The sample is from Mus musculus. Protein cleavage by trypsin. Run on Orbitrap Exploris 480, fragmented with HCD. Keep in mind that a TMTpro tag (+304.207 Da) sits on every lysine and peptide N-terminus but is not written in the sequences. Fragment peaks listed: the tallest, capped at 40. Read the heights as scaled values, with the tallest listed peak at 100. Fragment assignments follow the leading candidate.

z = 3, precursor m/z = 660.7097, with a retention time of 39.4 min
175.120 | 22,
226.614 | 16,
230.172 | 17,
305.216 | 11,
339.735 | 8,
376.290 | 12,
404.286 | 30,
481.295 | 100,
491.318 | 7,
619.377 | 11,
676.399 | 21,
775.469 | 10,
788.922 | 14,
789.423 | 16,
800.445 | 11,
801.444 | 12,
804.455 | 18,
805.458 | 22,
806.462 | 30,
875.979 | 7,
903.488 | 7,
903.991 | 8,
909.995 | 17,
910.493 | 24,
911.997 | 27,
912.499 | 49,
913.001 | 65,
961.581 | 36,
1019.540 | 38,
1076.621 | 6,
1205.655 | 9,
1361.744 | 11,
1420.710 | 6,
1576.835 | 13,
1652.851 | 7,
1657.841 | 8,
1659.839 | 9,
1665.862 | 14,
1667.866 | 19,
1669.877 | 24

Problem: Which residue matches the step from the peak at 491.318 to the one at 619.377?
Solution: The gap equals 128.059 and corresponds to glutamine (Q), which has a residue mass of 128.059.

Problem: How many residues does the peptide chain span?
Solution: The peptide has 13 residues.

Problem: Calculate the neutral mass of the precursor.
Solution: Computed: 1979.107 Da. Method: (m/z − 1.00728) × 3.

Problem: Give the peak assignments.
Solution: y1+ 175.120, whole tag 305.216, y3++ 339.735, a1+ 376.290, b1+ 404.286, y6++ 481.295, b2+ 491.318, b3+ 619.377, b4+ 676.399, b5+ 775.469, y12++ 788.922, y12++ iso1 789.423, y6+ 961.581, b7+ 1019.540, y8+ 1205.655, y10+ 1361.744, y12+ 1576.835

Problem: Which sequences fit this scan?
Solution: VSQGVEDGPEAKR
Est. probability: 99%

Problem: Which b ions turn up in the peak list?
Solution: b1, b2, b3, b4, b5 and b7.

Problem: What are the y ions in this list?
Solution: y1, y3, y6, y8, y10 and y12.

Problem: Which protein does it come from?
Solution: SUMO-activating enzyme subunit 1 (Sae1, Q9R1T2), residues 188 to 200.